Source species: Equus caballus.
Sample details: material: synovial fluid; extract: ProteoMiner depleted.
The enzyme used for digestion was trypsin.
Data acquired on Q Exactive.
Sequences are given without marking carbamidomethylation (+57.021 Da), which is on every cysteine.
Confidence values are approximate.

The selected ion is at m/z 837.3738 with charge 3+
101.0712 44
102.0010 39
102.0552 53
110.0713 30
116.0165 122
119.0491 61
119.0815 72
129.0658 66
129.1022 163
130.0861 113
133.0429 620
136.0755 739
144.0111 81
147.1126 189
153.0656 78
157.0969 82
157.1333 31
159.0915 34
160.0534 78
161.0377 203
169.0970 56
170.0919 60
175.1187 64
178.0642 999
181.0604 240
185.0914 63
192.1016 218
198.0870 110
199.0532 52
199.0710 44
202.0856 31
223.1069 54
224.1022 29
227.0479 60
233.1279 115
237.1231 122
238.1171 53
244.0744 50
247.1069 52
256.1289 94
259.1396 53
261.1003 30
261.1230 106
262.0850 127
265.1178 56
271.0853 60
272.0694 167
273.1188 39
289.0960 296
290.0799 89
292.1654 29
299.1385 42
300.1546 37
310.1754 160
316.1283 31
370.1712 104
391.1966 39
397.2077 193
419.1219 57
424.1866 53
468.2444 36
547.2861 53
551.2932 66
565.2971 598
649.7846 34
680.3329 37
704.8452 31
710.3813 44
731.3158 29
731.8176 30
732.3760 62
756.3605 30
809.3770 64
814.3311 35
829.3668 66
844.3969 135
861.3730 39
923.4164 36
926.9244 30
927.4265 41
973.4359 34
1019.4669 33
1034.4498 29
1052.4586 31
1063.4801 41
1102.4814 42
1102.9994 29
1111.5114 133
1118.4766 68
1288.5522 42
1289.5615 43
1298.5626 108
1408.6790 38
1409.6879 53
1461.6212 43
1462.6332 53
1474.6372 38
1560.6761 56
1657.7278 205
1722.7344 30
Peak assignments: 147.11 (y(1)); 310.18 (y(2)); 397.21 (y(3)); 468.24 (y(4)); 565.30 (y(5)); 1408.68 (y(12)); 704.85 (y(12)++); 926.92 (y(15)++); 1019.47 (y(17)++); 1111.51 (y(19)++); 289.10 (b(2)); 129.10 (y(1)-H2O); 130.09 (y(1)-NH3); 292.17 (y(2)-H2O); 547.29 (y(5)-H2O); 1103.00 (y(19)-NH3++); 271.09 (b(2)-H2O); 272.07 (b(2)-NH3); 133.04 (a(1)); 261.10 (a(2)); 238.12 (int(PAS-H2O)); 256.13 (int(PAS)); 273.12 (int(SGQ)); 370.17 (int(QPSG)); 101.07 (Q immonium); 102.06 (E immonium); 136.08 (Y immonium); 159.09 (W immonium); 927.43 (y(15)++ isotope); 1409.69 (y(12) isotope)
Rank 1: CQPSGQWEEPRITCTDPASYK
Confidence: near certain, 99%
Calculated monoisotopic mass: 2509.1002 Da
Precursor mass error: -0.3 ppm
Measured neutral mass: 2509.100 Da
Order not fixed by the main ion series: C1-Q2, P3-S4, G5-Q6, W7-E9, P10-D16